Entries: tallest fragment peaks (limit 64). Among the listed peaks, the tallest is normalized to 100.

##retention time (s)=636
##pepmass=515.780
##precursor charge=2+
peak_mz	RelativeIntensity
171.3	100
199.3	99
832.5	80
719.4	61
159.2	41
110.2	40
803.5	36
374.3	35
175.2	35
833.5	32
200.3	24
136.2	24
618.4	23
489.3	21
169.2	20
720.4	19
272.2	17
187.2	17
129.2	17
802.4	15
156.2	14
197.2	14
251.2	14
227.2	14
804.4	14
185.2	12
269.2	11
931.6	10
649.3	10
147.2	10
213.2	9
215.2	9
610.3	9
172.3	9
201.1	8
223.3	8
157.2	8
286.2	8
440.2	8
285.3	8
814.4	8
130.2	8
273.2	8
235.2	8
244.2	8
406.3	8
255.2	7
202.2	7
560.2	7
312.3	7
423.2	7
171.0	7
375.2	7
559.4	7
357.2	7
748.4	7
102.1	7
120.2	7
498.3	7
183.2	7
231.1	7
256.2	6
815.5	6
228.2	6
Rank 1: VVLTEDAQR (99%)
PTMs: none
Formula: C43H75N13O16
Calculated monoisotopic mass: 1029.5455 Da
Backbone bonds with an ion: 7 of 8
Source protein: Ras-related protein Rab-35 (LOC100577870, A0A7M7GBD8)
Residues: 129-137
Species: Apis mellifera
Residues whose order the peaks leave open: A7-Q8
Peaks accounted for: 171.3 is a2; 199.3 is b2; 832.5 is y7; 719.4 is y6; 374.3 is y3; 175.2 is y1; 833.5 is y7 13C; 618.4 is y5; 489.3 is y4; 720.4 is y6 13C; 931.6 is y8; 286.2 is y2-NH3; 285.3 is y2-H2O; 814.4 is y7-H2O; 312.3 is b3; 375.2 is y3 13C; 357.2 is y3-NH3

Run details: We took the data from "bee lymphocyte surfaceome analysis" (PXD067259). The biological material was derived from Apis mellifera. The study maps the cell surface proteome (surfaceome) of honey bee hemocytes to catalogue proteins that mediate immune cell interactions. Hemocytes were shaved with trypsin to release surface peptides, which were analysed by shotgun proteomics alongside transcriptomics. Sample details: material: hemocytes; extract: cell-surface tryptic shaving peptides. Proteolysis: trypsin. Instrument and fragmentation method: Orbitrap Exploris 240, HCD. Fragment m/z values are accurate only to about 0.5.